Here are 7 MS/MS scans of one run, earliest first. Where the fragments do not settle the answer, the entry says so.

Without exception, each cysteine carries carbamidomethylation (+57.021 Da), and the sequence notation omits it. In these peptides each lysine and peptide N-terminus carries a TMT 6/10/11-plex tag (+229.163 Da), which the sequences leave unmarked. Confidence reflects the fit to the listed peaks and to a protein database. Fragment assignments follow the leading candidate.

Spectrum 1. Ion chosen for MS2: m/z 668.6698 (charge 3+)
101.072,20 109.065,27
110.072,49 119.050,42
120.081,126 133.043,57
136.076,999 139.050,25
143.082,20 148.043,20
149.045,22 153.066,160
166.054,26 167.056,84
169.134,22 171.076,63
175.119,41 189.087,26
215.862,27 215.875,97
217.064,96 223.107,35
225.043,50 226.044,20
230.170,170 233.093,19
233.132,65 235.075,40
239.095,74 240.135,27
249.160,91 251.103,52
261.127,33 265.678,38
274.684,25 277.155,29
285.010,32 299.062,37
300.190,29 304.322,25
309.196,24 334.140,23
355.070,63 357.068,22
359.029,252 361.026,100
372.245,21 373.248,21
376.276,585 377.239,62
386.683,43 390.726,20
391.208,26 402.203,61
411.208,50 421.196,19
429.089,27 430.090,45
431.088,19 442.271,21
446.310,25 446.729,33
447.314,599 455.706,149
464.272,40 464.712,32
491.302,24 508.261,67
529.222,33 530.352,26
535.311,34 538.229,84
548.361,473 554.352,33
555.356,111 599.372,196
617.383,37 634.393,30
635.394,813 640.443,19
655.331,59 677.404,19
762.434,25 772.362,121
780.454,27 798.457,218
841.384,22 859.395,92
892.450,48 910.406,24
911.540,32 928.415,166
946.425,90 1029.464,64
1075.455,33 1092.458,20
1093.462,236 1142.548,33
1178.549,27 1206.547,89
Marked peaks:
- 120.08: immonium F
- 136.08: immonium Y
- 171.08: internal-ST-H2O
- 189.09: internal-ST
- 217.06: internal-SM[Oxidation]-H2O
- 223.11: internal-YS-CO
- 230.17: whole tag
- 233.09: internal-YS-H2O
- 233.13: internal-M[Oxidation]L-CO
- 235.08: internal-SM[Oxidation]
- 249.16: internal-LY-CO
- 251.10: internal-YS
- 261.13: internal-M[Oxidation]L
- 265.68: y3-H2O++
- 274.68: y3++
- 277.16: internal-LY
- 309.20: y4-H2O++
- 376.28: y1
- 390.73: y5-H2O++
- 447.31: y2
- 508.26: b2
- 530.35: y3-H2O
- 548.36: y3
- 617.38: y4-H2O
- 635.39: y4
- 655.33: b3
- 780.45: y5-H2O
- 798.46: y5
- 911.54: y6
Putative IDs: {"YDFN[Deamidated]SSM[Oxidation]LYSTAK selected as M+2": "85%", "YDFNSSM[Oxidation]LYSTAK selected as M+3": "5%"}
The 1 Da shift has two readings: isotope or deamidation.
Explained intensity: 56%

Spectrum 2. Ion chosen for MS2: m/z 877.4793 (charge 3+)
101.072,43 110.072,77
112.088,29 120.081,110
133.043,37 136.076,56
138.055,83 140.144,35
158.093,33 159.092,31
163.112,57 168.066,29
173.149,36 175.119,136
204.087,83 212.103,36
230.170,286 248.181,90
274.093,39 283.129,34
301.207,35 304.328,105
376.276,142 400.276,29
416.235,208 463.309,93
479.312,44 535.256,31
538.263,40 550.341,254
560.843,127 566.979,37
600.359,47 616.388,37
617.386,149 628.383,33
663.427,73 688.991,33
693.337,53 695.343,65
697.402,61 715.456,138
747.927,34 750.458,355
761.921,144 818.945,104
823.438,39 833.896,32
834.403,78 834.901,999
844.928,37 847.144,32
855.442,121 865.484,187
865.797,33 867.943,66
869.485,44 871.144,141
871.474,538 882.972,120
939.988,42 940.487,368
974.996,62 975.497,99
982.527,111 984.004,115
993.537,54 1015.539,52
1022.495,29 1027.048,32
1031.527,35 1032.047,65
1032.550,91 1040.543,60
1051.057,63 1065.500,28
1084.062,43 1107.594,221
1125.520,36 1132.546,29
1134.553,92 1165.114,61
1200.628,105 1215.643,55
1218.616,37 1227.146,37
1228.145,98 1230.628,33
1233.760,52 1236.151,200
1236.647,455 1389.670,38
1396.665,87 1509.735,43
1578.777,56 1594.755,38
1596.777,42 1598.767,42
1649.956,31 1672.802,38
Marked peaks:
- 101.07: immonium Q
- 133.04: immonium C(cam)
- 136.08: immonium Y
- 230.17: whole tag
- 301.21: b1
- 376.28: y1
- 416.24: b2
- 463.31: y2
- 479.31: b5++
- 550.34: y3
- 560.84: b6++
- 600.36: b4
- 617.39: b7++
- 663.43: y4
- 697.40: b8++
- 750.46: y5
- 761.92: b9++
- 818.95: b10++
- 865.48: y6
- 871.14: precursor-H2O+++
- 871.47: precursor-NH3+++
- 882.97: b11++
- 940.49: b12++
- 975.00: b13-H2O++
- 975.50: b13-NH3++
- 984.00: b13++
- 993.54: y7
- 1015.54: y13++
- 1040.54: b14++
- 1051.06: y14++
- 1084.06: b15++
- 1107.59: y8
- 1165.11: y16++
- 1218.62: y9-H2O
- 1233.76: b7
- 1396.67: y10
- 1509.74: y11
- 1672.80: y12
Putative IDs: {"ADLAKYICENQDSISSK selected as M+1": "99%"}
Explained intensity: 49%

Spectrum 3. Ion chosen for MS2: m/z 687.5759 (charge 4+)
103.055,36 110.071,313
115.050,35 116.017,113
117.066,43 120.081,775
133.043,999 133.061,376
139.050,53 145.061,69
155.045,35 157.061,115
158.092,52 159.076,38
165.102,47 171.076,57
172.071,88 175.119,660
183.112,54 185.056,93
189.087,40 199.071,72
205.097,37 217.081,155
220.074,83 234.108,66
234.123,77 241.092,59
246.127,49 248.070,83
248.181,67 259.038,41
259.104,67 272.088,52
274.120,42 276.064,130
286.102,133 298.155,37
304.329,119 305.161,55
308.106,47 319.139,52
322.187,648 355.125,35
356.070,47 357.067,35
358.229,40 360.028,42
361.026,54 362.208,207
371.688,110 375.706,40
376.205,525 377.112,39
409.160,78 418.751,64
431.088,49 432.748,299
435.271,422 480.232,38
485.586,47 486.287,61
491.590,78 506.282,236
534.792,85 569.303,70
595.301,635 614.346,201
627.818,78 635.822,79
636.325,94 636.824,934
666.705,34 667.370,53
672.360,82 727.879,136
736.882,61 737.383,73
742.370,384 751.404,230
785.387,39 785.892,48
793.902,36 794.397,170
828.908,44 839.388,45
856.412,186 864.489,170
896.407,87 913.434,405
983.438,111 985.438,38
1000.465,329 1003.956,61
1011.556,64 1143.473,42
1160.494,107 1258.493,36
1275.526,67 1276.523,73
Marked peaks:
- 110.07: immonium H
- 117.07: internal-GS-CO
- 120.08: immonium F
- 133.04: immonium C(cam)
- 145.06: internal-GS
- 158.09: y1-NH3
- 172.07: internal-GN
- 175.12: y1
- 189.09: internal-TD-CO
- 199.07: internal-TD-H2O
- 205.10: internal-FG
- 217.08: internal-TD
- 220.07: internal-CS-CO
- 241.09: internal-SGN-H2O
- 246.13: internal-CL-CO
- 248.07: internal-CS
- 259.10: internal-SGN
- 274.12: internal-CL
- 276.06: internal-DC
- 298.16: y4++
- 305.16: y2-NH3
- 308.11: internal-FC
- 319.14: internal-GNF
- 322.19: y2
- 358.23: b1
- 371.69: y5++
- 376.21: b4++
- 377.11: internal-TDC
- 432.75: b5++
- 435.27: y3
- 486.29: b2
- 506.28: b6++
- 534.79: b7++
- 569.30: b8-H2O++
- 595.30: y4
- 614.35: b3
- 635.82: b9++
- 636.33: b9++ M+1
- 636.82: b9++ M+2
- 742.37: y5
- 751.40: b4
- 839.39: y6-NH3
- 856.41: y6
- 864.49: b5
- 896.41: y7-NH3
- 913.43: y7
- 983.44: y8-NH3
- 1000.47: y8
- 1011.56: b6
- 1143.47: y9-NH3
- 1160.49: y9
- 1258.49: y10-NH3
- 1275.53: y10
- 1276.52: y10 M+1
Putative IDs: {"QQQHLFGSN[Deamidated]VTDCSGNFCLFR selected as M+2": "85%", "QQQHLFGSNVTDCSGNFCLFR selected as M+3": "5%"}
The 1 Da shift has two readings: isotope or deamidation.
Explained intensity: 76%

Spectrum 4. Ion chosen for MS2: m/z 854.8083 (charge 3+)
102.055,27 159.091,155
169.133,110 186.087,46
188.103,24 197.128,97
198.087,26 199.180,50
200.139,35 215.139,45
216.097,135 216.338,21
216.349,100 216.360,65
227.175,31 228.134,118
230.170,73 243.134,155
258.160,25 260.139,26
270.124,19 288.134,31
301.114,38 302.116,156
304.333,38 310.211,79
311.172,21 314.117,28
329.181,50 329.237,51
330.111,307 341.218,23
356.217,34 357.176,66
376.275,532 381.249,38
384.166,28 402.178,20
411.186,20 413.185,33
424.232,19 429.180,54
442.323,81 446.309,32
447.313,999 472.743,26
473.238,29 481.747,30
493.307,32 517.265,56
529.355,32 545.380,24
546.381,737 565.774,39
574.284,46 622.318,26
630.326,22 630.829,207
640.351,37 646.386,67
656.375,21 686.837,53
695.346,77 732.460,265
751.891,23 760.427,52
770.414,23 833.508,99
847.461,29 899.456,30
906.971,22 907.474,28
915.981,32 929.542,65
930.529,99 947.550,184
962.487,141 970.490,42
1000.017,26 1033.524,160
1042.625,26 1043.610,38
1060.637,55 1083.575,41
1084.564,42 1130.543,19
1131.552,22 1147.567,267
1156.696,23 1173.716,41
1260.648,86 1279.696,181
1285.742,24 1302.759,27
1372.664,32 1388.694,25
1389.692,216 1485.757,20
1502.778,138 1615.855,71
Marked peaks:
- 102.06: immonium E
- 159.09: immonium W
- 186.09: internal-AN
- 188.10: internal-NT-CO
- 198.09: internal-NT-H2O
- 199.18: internal-LI-CO
- 200.14: internal-NL-CO
- 215.14: internal-LE-CO
- 216.10: internal-NT
- 227.18: internal-LI
- 228.13: internal-NL
- 230.17: whole tag
- 243.13: internal-LE
- 260.14: internal-TW-CO
- 270.12: internal-TW-H2O
- 288.13: internal-TW
- 301.11: internal-DAN
- 311.17: internal-INT-H2O
- 329.18: internal-INT
- 329.24: b1
- 341.22: internal-LIN
- 356.22: internal-LEL
- 357.18: internal-NLE
- 376.28: y1
- 384.17: internal-NTW-H2O
- 402.18: internal-NTW
- 442.32: b2
- 447.31: y2
- 529.36: b3
- 546.38: y3
- 732.46: y4
- 833.51: y5
- 929.54: y6-H2O
- 930.53: y6-NH3
- 947.55: y6
- 1042.63: y7-H2O
- 1043.61: y7-NH3
- 1060.64: y7
- 1156.70: y8-NH3
- 1173.72: y8
- 1285.74: y9-NH3
- 1302.76: y9
Putative IDs: {"VLSNN[Deamidated]SDANLELINTWVAK selected as M+2": "35%", "VLSNNSDAN[Deamidated]LELINTWVAK selected as M+2": "25%", "VLSN[Deamidated]NSDANLELINTWVAK selected as M+2": "20%", "VLSNNSDANLELINTWVAK selected as M+3": "10%"}
The 1 Da shift has two readings: isotope or deamidation.

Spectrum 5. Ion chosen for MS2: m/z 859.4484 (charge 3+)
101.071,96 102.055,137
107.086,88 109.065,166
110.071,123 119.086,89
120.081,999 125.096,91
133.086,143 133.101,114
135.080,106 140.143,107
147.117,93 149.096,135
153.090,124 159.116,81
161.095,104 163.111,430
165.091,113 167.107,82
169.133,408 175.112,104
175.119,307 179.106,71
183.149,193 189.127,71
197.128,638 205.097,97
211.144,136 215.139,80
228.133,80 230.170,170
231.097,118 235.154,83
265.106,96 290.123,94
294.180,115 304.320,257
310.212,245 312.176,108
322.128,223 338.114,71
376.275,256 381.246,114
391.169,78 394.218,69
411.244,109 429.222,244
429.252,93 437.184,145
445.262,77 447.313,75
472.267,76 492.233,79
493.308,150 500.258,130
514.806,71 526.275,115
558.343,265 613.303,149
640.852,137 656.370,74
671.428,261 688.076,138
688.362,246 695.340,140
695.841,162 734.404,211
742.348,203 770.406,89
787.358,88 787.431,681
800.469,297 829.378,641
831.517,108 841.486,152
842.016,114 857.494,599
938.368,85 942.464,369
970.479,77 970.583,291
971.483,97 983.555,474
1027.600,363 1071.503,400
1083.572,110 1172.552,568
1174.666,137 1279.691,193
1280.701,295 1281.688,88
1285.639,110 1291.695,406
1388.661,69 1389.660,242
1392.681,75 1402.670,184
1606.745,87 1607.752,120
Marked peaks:
- 101.07: immonium Q
- 102.06: immonium E
- 110.07: immonium H
- 120.08: immonium F
- 175.12: y1
- 228.13: internal-GLG
- 230.17: whole tag
- 312.18: y2
- 394.22: y3-NH3
- 411.24: y3
- 445.26: b2
- 526.28: y4
- 558.34: b3
- 613.30: y5
- 671.43: b4
- 742.35: y6
- 800.47: b5
- 829.38: y7
- 857.49: b6
- 942.46: y8
- 970.58: b7
- 1027.60: b8
- 1071.50: y9
- 1172.55: y10
- 1174.67: b9
- 1285.64: y11
Putative IDs: {"SQILEGLGFN[Deamidated]LTELSESDVHR selected as M+2": "50%", "SQILEGLGFNLTELSESDVHR selected as M+3": "40%"}
The 1 Da shift has two readings: isotope or deamidation.

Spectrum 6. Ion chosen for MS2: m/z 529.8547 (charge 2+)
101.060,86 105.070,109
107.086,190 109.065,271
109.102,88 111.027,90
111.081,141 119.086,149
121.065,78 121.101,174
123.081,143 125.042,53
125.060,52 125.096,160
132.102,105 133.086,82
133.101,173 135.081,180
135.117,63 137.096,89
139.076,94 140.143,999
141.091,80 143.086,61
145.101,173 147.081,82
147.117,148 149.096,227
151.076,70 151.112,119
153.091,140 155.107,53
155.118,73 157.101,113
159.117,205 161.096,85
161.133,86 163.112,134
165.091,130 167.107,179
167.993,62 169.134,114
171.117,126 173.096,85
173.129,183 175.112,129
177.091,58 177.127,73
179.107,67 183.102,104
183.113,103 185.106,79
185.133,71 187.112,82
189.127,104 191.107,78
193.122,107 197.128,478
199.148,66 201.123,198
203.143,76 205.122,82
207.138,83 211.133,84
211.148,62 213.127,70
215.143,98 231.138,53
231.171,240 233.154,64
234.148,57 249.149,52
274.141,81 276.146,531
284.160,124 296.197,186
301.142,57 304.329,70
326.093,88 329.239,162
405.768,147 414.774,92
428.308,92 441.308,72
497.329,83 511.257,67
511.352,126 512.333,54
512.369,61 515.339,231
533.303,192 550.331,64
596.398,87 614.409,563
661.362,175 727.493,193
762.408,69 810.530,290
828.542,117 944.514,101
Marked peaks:
- 132.10: y1
- 231.17: y2
- 329.24: b1
- 428.31: b2
- 497.33: b3-H2O
- 515.34: b3
- 596.40: b4-H2O
- 614.41: b4
- 727.49: b5
- 810.53: b6-H2O
- 828.54: b6
Putative IDs: {"VVSVLTVL": "99%"}
Explained intensity: 16%

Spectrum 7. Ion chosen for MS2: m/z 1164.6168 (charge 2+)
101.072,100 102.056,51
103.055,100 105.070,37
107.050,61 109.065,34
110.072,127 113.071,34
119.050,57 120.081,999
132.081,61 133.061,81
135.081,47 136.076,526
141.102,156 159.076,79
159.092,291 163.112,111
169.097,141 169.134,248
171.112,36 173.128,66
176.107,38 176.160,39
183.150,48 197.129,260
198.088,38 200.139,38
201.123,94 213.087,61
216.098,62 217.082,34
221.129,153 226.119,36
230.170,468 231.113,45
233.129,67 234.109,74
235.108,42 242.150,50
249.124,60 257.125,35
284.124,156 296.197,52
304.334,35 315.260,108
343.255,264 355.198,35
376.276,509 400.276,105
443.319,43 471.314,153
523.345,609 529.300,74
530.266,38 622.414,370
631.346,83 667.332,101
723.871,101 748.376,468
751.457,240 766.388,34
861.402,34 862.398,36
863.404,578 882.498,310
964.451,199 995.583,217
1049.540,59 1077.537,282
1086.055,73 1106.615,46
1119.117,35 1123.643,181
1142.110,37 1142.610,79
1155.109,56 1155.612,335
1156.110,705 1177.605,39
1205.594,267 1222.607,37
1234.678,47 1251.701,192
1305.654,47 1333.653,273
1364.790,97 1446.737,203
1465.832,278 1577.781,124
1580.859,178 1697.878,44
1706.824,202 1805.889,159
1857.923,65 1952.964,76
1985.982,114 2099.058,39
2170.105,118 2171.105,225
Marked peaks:
- 101.07: immonium Q
- 102.06: immonium E
- 120.08: immonium F
- 230.17: whole tag
- 315.26: a1
- 343.26: b1
- 376.28: y1
- 400.28: b2
- 443.32: a3
- 471.31: b3
- 523.35: y2
- 622.41: y3
- 631.35: b4
- 751.46: y4
- 861.40: b6
- 862.40: b6 M+1
- 863.40: b6 M+2
- 882.50: y5
- 995.58: y6
- 1106.62: y7-NH3
- 1123.64: y7
- 1155.11: precursor-NH3++
- 1155.61: precursor-NH3++ M+1
- 1156.11: precursor-NH3++ M+2
- 1234.68: y8-NH3
- 1251.70: y8
- 1364.79: y9
- 1465.83: y10
- 1580.86: y11
Putative IDs: {"LGACN[Deamidated]DTLQQLMEVFK selected as M+2": "90%"}
Explained intensity: 50%

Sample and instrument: Sample organism: Homo sapiens. The sample: material: blood plasma; extract: HILIC-enriched N-glycopeptides, deglycosylated with PNGase F; mixed groups: stage I lung adenocarcinoma and healthy controls. Proteolytic enzyme: trypsin. Precursors were fragmented using HCD; instrument: Q Exactive HF.